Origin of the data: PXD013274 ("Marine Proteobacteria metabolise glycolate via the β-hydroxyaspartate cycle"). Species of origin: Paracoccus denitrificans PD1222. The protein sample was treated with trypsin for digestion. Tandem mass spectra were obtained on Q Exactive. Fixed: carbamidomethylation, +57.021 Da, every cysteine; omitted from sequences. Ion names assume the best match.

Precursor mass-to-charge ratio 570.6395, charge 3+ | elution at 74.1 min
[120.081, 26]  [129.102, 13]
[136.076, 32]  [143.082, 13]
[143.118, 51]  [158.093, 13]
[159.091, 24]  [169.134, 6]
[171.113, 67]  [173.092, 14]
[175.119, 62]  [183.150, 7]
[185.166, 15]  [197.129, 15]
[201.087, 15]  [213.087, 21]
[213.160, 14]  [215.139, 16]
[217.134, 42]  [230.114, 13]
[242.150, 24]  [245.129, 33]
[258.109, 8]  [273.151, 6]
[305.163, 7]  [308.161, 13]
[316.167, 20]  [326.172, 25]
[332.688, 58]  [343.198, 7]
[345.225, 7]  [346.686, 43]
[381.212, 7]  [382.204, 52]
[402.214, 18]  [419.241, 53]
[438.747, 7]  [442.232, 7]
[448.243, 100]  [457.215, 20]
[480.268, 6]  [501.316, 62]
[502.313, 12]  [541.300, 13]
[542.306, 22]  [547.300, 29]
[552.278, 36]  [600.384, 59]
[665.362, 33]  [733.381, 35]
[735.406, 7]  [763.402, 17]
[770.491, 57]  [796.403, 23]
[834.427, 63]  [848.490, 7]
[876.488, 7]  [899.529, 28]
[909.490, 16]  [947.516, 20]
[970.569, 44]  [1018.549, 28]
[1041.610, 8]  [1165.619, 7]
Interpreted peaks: y1+ at 175.12, y3+ at 419.24, y4+ at 547.30, y5+ at 733.38, y6+ at 834.43, y7+ at 947.52, y8+ at 1018.55, y9+ at 1165.62, b4+ at 448.24, b5++ at 273.15, b6++ at 346.69, b7+ at 763.40, b7++ at 382.20, b8+ at 876.49, b8++ at 438.75, y1-NH3+ at 158.09, y2-NH3+ at 305.16, y3-NH3+ at 402.21, b9-H2O++ at 480.27, a7+ at 735.41, a8+ at 848.49, int(PFA) at 316.17, immonium F at 120.08, immonium W at 159.09
Rank 1: RPGHPFAITWQPFR
Reliability: 0.99
Modifications: none
Molecular formula: C82H116N24O17
Monoisotopic mass: 1708.8950 Da
Precursor mass error: +1.0 ppm
Explained intensity: 40%
Protein: DSBA oxidoreductase (Pden_0952, A1B0L9)
Position in protein: 36-49
Species: Paracoccus denitrificans
Neutral mass: 1708.897 Da
Residues the ladder does not order: R1-H4, P12-F13